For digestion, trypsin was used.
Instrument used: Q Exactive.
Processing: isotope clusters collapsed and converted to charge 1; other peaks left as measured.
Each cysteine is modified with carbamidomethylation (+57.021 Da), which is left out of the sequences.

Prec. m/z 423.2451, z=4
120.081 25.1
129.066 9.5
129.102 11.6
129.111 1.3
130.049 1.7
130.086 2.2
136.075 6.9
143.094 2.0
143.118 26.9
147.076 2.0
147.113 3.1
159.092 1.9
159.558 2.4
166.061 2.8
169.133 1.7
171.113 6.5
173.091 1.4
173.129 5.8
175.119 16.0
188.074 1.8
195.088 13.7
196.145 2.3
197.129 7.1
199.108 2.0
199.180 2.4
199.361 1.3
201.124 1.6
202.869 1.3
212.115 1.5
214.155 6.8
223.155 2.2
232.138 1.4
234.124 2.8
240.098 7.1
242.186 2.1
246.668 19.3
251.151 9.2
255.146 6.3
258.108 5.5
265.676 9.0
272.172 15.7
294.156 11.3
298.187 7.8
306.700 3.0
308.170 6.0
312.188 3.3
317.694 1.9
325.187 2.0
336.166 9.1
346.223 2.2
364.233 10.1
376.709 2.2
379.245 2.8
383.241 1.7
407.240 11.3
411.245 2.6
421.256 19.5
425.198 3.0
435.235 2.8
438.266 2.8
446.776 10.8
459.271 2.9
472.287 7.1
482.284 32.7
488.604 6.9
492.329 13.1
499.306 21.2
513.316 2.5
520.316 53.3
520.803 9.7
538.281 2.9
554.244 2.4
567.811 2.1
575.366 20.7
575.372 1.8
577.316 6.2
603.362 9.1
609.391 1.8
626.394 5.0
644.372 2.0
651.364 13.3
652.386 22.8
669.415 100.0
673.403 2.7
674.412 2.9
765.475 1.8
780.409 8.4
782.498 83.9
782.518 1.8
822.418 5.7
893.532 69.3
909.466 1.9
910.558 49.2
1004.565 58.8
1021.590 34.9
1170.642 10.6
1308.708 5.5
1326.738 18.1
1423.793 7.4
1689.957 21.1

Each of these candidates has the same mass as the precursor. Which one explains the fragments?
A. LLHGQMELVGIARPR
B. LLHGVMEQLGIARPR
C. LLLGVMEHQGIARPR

Choice B (LLHGVMEQLGIARPR).

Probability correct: 99%
Marked peaks:
mz,ion
143.12,int. LG-CO
171.11,int. LG
175.12,y1
195.09,int. HG
199.18,a2
223.16,int. LH-CO
240.10,int. EQ-H2O
251.15,int. LH
255.15,y2-NH3
258.11,int. EQ
272.17,y2
294.16,int. HGV
298.19,y5-NH3^2
306.70,y5^2
308.17,int. LHG
346.22,b3-H2O
364.23,b3
383.24,y7-NH3^2
407.24,int. LHGV
411.25,y3-NH3
421.26,b4
425.20,int. HGVM
482.28,y4-NH3
488.60,y13^3
499.31,y4
577.32,y10-NH3^2
651.36,b6
652.39,y6-NH3
669.42,y6
765.48,y7-NH3
780.41,b7
782.50,y7
893.53,y8-NH3
910.56,y8
1021.59,y9-H2O
1170.64,y10
1308.71,y12-H2O
1326.74,y12
1689.96,prec